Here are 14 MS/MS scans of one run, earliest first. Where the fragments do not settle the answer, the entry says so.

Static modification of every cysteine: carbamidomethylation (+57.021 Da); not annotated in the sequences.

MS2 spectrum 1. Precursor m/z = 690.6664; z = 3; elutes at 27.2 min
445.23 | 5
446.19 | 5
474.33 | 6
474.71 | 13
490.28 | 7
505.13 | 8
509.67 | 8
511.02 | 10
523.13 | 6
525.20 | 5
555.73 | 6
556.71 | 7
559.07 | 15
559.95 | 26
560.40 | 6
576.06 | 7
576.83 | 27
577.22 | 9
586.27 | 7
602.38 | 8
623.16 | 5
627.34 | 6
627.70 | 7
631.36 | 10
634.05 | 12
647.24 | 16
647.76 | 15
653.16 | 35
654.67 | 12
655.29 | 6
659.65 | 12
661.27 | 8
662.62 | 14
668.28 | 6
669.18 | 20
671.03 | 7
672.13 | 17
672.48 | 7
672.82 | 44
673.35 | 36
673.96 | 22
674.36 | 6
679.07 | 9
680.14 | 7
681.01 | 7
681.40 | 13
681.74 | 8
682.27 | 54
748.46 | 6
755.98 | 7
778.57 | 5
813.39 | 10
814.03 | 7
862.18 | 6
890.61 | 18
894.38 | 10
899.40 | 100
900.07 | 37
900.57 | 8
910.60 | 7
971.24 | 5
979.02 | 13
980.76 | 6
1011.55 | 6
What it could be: {"ICGDGGHPTIDCPVKGTTGK": "highly likely, 90%"}
Explained intensity: 24%; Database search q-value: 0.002
Assignments: 445.23 = y5-H2O, 653.16 = y19 3+, 673.35 = y7-NH3, 755.98 = y14 2+, 813.39 = y16 2+, 899.40 = y18 2+, 979.02 = y19 2+

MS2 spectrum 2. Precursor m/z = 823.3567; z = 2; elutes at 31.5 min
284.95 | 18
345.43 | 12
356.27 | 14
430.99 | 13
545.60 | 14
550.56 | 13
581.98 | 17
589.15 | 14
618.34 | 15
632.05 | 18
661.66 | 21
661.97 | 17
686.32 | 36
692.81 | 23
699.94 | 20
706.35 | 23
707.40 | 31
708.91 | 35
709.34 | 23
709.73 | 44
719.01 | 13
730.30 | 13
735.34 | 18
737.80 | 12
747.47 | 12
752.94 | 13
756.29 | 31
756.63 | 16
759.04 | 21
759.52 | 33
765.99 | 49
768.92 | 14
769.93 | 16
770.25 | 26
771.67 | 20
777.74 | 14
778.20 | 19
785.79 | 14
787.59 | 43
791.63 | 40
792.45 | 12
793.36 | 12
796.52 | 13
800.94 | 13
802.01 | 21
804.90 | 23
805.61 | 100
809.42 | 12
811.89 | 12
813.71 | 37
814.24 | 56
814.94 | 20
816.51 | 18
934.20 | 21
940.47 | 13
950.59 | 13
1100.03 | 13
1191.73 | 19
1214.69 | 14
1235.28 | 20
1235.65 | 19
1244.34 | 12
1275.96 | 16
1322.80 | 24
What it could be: {"YCSPSTTYPCQPGK": "highly likely, 90%"}
Explained intensity: 14%; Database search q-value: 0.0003
Assignments: 589.15 = y5, 618.34 = y11 2+, 661.97 = y12 2+, 686.32 = y6, 814.24 = precursor-H2O 2+, 950.59 = y8, 1235.65 = y11, 1322.80 = y12

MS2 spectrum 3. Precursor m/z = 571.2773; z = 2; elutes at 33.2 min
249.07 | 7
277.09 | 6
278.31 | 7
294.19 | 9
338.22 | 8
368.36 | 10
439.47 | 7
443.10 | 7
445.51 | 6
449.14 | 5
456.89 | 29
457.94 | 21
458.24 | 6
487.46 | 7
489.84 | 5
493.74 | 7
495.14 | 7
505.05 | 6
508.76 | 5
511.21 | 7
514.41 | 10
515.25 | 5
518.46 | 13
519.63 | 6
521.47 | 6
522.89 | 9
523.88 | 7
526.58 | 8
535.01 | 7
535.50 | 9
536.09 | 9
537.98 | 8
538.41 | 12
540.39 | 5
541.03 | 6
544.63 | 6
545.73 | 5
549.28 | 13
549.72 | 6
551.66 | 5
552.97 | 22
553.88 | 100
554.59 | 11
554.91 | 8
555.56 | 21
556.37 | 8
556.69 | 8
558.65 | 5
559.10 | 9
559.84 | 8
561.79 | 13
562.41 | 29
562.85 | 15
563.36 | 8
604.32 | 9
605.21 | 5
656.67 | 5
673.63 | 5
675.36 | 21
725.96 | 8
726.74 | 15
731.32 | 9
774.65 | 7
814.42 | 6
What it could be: {"YGFVHYAER": "highly likely, 90%"}
Explained intensity: 12%; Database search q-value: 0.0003
Assignments: 368.36 = b3, 538.41 = y4, 562.41 = precursor-H2O 2+, 604.32 = b5, 675.36 = y5

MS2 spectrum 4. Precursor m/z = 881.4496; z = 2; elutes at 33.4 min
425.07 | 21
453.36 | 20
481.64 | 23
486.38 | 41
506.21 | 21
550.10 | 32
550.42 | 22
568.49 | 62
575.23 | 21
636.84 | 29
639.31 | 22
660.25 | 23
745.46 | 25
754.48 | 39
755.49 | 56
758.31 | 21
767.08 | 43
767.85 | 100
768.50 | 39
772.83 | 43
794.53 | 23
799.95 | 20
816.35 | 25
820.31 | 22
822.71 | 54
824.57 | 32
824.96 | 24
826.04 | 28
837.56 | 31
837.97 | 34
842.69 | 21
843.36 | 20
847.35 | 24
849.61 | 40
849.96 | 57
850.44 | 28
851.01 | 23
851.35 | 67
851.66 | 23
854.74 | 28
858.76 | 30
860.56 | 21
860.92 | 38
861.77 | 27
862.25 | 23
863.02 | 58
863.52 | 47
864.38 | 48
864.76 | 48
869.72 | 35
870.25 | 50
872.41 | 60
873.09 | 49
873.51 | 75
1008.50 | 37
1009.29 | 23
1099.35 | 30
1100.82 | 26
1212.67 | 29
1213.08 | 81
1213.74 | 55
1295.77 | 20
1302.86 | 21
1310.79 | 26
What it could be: {"KKVVIADCGQLPM[Oxidation]SEA": "almost certain, 99%"}
Explained intensity: 13%; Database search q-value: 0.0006; Species: Arabidopsis thaliana
Assignments: 453.36 = y4, 550.10 = y5, 568.49 = b5, 639.31 = b6, 754.48 = b7, 872.41 = precursor-H2O 2+, 1008.50 = y9, 1212.67 = b11

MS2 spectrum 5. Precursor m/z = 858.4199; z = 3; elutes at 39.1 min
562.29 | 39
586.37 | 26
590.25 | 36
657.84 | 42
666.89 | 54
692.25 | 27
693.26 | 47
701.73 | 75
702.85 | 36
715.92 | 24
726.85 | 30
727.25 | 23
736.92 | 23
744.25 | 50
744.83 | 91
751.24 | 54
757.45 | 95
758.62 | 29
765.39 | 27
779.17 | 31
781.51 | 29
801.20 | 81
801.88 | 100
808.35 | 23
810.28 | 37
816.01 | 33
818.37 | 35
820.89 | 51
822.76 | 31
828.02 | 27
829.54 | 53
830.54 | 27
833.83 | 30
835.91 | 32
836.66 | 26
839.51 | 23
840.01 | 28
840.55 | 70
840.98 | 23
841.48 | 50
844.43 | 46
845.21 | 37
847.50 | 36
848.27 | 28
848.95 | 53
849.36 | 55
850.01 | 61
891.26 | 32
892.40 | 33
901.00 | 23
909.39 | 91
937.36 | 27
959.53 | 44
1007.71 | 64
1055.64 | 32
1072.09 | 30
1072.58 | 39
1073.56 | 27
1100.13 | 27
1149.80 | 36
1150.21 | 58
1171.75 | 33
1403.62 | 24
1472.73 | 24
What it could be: {"NTCINRNETEVAVNNSPVDAVTR": "highly likely, 90%"}
Explained intensity: 22%; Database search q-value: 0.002
Assignments: 586.37 = y11 2+, 701.73 = b12 2+, 751.24 = b13 2+, 757.45 = y7, 758.62 = y7 iso1, 808.35 = b14 2+, 844.43 = y8, 909.39 = b16 2+, 1072.58 = y10, 1073.56 = y10 iso1, 1149.80 = b21 2+, 1171.75 = y11

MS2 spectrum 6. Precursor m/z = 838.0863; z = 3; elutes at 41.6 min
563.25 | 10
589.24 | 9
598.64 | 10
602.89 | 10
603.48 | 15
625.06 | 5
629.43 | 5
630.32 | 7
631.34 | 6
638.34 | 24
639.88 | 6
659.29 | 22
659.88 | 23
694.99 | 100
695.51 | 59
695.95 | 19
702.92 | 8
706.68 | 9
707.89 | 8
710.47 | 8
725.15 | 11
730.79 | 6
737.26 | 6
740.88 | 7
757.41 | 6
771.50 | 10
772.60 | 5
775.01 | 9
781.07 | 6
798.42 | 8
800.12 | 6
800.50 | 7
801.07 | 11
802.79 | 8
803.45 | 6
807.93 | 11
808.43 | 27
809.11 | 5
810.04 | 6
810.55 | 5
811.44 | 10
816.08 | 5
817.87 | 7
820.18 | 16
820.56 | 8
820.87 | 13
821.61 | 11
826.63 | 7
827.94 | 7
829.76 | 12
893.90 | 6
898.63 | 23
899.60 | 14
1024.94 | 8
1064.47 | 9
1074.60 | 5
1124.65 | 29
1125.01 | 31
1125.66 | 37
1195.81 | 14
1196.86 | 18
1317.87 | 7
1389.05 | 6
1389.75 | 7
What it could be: {"[Acetyl]-AEEHKHDESVIAPEPAVEVVER": "more likely than not, 70%"}
Assignments: 598.64 = y11 2+, 602.89 = b10 2+, 659.29 = b11 2+, 694.99 = b12 2+, 807.93 = b14 2+, 898.63 = y8, 899.60 = y8 iso1, 1125.01 = y10, 1195.81 = y11, 1317.87 = b11

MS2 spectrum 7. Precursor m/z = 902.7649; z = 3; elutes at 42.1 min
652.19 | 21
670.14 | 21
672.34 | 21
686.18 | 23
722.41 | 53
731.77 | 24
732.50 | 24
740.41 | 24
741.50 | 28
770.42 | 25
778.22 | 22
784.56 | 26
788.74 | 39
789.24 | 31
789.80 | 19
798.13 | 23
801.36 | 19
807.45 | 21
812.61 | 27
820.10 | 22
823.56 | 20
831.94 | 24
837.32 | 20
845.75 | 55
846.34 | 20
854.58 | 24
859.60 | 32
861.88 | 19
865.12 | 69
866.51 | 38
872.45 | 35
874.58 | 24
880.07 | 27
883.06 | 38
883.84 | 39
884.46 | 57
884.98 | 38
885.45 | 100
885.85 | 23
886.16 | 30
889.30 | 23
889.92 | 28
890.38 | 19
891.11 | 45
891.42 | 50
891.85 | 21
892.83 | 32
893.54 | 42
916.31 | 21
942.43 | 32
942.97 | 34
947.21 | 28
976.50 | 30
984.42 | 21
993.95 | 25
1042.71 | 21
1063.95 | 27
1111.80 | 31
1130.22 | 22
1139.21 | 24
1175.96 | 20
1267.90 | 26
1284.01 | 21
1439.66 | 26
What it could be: {"KLDEVELNGNIVDDSNQTSDSSQAK": "highly likely, 90%"}
Explained intensity: 15%; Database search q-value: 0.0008
Assignments: 722.41 = y7, 741.50 = y14 2+, 778.22 = b14 2+, 798.13 = y15 2+, 812.61 = b15-H2O 2+, 823.56 = y8, 883.84 = y17 2+, 942.43 = b17 2+, 1175.96 = y22 2+, 1439.66 = b13

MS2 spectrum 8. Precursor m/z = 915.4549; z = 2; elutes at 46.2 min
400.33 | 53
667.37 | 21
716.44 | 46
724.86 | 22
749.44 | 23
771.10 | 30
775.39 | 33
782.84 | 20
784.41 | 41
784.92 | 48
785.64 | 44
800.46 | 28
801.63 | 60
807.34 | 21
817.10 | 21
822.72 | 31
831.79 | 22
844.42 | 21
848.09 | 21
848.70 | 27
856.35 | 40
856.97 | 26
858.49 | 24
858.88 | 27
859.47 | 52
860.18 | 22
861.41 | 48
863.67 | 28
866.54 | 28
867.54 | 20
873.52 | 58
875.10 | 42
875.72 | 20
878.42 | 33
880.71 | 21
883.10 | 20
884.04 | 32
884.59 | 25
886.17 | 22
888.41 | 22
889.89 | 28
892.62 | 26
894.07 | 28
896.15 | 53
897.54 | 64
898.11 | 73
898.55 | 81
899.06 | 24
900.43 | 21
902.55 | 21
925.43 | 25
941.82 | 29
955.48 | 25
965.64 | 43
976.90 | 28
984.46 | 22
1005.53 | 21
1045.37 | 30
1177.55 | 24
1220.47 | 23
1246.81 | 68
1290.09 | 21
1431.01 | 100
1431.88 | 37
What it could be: {"FDHPSPLASGGIFQNSR": "highly likely, 90%"}
Explained intensity: 15%; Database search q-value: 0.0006
Assignments: 400.33 = b3, 878.42 = y8, 965.64 = y9, 1246.81 = y12, 1431.01 = y14, 1431.88 = y14 iso1

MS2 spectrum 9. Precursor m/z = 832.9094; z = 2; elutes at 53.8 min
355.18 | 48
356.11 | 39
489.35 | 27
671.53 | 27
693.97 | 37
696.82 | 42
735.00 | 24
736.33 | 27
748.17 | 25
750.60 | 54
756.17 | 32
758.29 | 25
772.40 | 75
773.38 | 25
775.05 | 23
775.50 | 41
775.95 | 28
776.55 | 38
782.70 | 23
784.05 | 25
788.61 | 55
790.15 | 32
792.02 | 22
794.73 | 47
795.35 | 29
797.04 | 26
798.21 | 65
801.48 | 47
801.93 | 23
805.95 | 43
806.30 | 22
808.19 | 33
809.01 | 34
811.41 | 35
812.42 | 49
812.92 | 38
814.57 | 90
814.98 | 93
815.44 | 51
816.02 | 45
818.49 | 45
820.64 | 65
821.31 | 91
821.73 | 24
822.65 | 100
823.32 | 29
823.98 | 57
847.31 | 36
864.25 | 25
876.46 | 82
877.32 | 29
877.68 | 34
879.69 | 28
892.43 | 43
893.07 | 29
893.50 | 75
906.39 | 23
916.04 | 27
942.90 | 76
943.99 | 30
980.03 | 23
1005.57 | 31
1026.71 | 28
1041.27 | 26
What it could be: no confident match

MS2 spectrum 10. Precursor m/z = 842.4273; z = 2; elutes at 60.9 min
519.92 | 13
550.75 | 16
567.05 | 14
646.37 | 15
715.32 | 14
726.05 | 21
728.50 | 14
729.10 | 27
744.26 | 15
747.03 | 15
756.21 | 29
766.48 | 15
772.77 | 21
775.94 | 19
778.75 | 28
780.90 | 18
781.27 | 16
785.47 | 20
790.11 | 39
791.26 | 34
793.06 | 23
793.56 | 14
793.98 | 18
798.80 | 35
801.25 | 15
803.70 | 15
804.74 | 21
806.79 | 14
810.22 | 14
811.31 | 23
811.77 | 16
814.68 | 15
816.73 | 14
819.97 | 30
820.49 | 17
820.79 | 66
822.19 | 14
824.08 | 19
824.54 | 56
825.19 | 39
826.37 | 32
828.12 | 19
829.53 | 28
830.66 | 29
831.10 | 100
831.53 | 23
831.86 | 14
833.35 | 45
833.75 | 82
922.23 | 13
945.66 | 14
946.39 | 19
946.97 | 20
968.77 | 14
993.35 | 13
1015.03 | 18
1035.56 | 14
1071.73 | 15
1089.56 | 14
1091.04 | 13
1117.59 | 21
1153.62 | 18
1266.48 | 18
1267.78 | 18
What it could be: {"CEKLDSSILAFWSK": "highly likely, 90%"}
Explained intensity: 12%; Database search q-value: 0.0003
Assignments: 519.92 = y9 2+, 646.37 = b5, 715.32 = b6-H2O, 820.49 = b7, 833.75 = precursor-H2O 2+, 1117.59 = b10, 1153.62 = y10

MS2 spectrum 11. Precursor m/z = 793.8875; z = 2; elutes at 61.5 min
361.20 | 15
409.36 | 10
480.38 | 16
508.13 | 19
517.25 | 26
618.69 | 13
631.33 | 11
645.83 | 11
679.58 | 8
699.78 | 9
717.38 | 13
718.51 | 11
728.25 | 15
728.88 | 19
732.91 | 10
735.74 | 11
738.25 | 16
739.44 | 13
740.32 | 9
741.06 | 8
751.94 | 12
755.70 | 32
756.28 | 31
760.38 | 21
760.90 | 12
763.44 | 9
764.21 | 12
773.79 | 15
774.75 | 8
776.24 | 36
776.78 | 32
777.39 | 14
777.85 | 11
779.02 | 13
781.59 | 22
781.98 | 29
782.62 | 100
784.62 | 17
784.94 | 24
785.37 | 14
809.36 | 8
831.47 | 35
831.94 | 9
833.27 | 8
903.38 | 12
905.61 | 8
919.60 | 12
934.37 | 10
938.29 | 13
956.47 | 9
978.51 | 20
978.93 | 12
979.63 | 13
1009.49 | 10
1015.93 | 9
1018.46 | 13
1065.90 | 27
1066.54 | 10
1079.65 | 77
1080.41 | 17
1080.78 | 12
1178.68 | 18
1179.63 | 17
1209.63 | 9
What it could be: {"GFGFVTFAENGVADR": "almost certain, 99%"}
Explained intensity: 33%; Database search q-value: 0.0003
Assignments: 361.20 = y3, 409.36 = b4, 480.38 = a5, 508.13 = b5, 517.25 = y5, 631.33 = y6, 756.28 = b7, 760.38 = y7, 784.94 = precursor-H2O 2+, 809.36 = b8-H2O, 831.47 = y8, 956.47 = b9, 978.51 = y9, 1079.65 = y10, 1178.68 = y11, 1179.63 = y11 iso1, 1209.63 = b12-NH3

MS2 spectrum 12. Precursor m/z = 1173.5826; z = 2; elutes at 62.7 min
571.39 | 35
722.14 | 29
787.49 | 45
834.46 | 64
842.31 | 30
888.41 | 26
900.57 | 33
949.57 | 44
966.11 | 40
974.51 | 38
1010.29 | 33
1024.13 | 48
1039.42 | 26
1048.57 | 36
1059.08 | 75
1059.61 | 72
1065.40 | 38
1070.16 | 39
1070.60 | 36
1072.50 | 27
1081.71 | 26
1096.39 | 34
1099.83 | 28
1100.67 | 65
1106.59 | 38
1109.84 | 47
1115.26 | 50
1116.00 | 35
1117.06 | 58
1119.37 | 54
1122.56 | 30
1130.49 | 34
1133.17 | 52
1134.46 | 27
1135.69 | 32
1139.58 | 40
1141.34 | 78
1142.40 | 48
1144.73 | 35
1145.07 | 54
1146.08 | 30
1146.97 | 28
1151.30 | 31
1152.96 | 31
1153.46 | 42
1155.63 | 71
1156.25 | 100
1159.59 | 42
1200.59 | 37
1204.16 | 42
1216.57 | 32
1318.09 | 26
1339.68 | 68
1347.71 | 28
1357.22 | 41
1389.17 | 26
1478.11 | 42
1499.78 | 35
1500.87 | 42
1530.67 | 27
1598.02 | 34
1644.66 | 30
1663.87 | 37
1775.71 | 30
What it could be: {"LSQLELYCYNLDKTIGEMR": "highly likely, 90%"}
Explained intensity: 15%; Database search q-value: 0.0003
Assignments: 571.39 = b5, 834.46 = y7, 888.41 = y14 2+, 949.57 = y8, 1117.06 = y18 2+, 1339.68 = y11, 1499.78 = y12, 1644.66 = y13-H2O, 1775.71 = y14

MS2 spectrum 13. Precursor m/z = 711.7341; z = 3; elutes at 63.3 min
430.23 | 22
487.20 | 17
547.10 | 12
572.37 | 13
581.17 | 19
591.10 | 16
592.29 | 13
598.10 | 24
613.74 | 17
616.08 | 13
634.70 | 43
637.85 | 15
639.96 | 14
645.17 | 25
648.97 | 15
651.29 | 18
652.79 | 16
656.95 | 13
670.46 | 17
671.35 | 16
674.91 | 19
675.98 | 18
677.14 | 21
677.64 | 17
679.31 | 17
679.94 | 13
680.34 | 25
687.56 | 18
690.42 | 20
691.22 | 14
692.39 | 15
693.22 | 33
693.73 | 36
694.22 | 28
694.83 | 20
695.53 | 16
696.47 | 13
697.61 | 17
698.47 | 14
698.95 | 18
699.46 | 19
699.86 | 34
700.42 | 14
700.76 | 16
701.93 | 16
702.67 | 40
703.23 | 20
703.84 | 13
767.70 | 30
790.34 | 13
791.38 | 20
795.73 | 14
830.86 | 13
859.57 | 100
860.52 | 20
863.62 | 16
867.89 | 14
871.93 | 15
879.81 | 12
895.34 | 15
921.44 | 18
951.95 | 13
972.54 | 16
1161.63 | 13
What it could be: {"LATEYLVSQGVLPQTVLSSK": "highly likely, 90%"}
Explained intensity: 17%; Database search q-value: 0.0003
Assignments: 634.70 = y6, 637.85 = b12 2+, 790.34 = b7, 859.57 = y8, 860.52 = y8 iso1, 972.54 = y9, 1161.63 = b11

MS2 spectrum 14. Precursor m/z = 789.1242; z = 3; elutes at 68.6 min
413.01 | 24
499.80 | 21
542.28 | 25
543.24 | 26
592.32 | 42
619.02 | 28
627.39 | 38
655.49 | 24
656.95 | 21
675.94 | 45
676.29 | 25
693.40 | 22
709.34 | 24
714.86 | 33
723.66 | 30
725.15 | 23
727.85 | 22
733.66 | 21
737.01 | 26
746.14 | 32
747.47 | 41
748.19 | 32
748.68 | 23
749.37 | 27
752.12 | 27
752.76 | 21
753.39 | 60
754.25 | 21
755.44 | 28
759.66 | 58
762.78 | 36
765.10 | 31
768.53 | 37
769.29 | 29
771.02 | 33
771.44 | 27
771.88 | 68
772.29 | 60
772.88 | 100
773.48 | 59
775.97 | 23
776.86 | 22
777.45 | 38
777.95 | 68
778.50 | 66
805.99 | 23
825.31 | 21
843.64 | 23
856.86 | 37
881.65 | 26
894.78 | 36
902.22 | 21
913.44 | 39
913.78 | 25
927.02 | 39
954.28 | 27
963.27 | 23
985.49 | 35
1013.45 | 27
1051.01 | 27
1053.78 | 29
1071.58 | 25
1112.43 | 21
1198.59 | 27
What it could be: {"DIALANKETLIAGGPFVLPLANK": "more likely than not, 65%"}
Assignments: 499.80 = y9 2+, 542.28 = y5, 592.32 = y12 2+ or b11 2+, 627.39 = b12 2+, 655.49 = y6, 709.34 = b7-NH3

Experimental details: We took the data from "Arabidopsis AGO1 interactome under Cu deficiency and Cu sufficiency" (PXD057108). Organism: Arabidopsis thaliana. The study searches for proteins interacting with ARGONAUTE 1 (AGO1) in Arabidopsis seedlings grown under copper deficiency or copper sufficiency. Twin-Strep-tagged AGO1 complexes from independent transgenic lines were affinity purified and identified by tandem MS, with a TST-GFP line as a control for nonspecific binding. The sample: strain: Col-0; material: seedlings; time: 12 days growth; extract: Strep-Tactin affinity purification of TST-AGO1 complexes. Peptides were produced with trypsin as the protease. Fragmentation: CID; instrument: Orbitrap Fusion. Low-resolution MS/MS; allow 0.5 m/z on fragment masses.